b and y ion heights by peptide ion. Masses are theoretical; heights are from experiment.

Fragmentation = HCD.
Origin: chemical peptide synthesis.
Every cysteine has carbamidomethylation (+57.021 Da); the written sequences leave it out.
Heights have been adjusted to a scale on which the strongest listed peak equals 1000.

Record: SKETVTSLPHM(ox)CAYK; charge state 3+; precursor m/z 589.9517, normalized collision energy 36
147.113,285 y1
216.134,547 b2
310.176,182 y2
345.177,279 b3
446.225,34 b4
461.699,440 y7^2
518.241,33 y8^2
541.244,185 y4
545.293,103 b5
561.757,28 y9^2
612.281,52 y10^2
646.341,27 b6
688.279,204 y5
733.373,52 b7
825.338,212 y6
922.391,1000 y7
1035.475,80 y8
1122.507,96 y9
1223.555,174 y10

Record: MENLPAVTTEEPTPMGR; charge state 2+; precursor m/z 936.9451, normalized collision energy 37
175.119,98 y1
261.090,834 b2
375.133,915 b3
460.234,270 y4
488.217,58 b4
658.334,551 y6
787.377,258 y7
916.419,113 y8
1017.467,211 y9
1118.515,512 y10
1217.583,169 y11
1288.620,134 y12
1385.673,1000 y13

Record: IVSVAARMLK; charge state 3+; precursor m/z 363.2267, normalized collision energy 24
147.113,113 y1
213.160,116 b2
260.197,38 y2
345.210,75 y6^2
394.744,65 y7^2
438.260,1000 y8^2
487.794,487 y9^2
547.338,28 y4
618.376,76 y5
689.413,408 y6
788.481,60 y7
828.476,18 b8
875.513,34 y8

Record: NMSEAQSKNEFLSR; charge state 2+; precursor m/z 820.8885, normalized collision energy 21
175.119,56 y1
246.091,67 b2
262.151,91 y2
333.123,56 b3
522.303,87 y4
533.202,113 b5
590.309,87 y10^2
661.261,114 b6
698.347,1000 y12^2
748.293,74 b7
763.867,84 y13^2
765.389,364 y6
893.484,180 y7
980.516,408 y8
1108.575,275 y9
1119.474,79 b10
1179.612,271 y10
1379.626,66 b12

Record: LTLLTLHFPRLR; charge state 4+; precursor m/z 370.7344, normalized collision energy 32
175.119,188 y1
215.139,273 b2
288.203,30 y2
344.716,97 y5^2
413.246,371 y6^2
469.788,321 y7^2
470.287,132 b8^2
520.312,1000 y8^2
541.357,221 y4
542.355,30 b5
576.854,993 y9^2
633.396,105 y10^2
688.425,167 y5
825.484,55 y6
939.566,23 b8

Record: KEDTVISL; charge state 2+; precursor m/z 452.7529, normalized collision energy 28
132.102,399 y1
219.134,1000 y2
258.145,31 b2
332.218,46 y3
343.690,20 b6^2
373.172,45 b3
387.206,72 b7^2
474.219,46 b4
573.288,476 b5
686.372,562 b6
773.404,215 b7

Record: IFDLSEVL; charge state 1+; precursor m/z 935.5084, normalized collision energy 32
132.102,19 y1
231.170,46 y2
261.160,172 b2
360.213,6 y3
376.187,1000 b3
489.271,46 b4
576.303,45 b5
705.345,34 b6
804.414,10 b7

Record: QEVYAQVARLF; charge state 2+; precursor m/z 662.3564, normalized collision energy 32
166.086,108 y1
258.108,495 b2
279.170,52 y2
357.177,278 b3
435.271,135 y3
484.272,12 y8^2
506.309,371 y4
520.240,21 b4
523.275,16 b9^2
579.817,56 b10^2
591.277,20 b5
605.377,446 y5
733.436,596 y6
804.473,942 y7
967.536,1000 y8
1066.604,578 y9
1195.647,58 y10

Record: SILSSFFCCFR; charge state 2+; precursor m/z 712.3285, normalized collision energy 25
175.119,61 y1
201.123,913 b2
314.207,356 b3
322.187,62 y2
401.239,102 b4
468.696,45 y6^2
482.218,84 y3
488.271,16 b5
512.212,80 y7^2
555.728,71 y8^2
612.270,427 y9^2
635.340,23 b6
642.249,333 y4
789.317,608 y5
936.385,431 y6
1023.418,595 y7
1110.450,1000 y8
1223.534,556 y9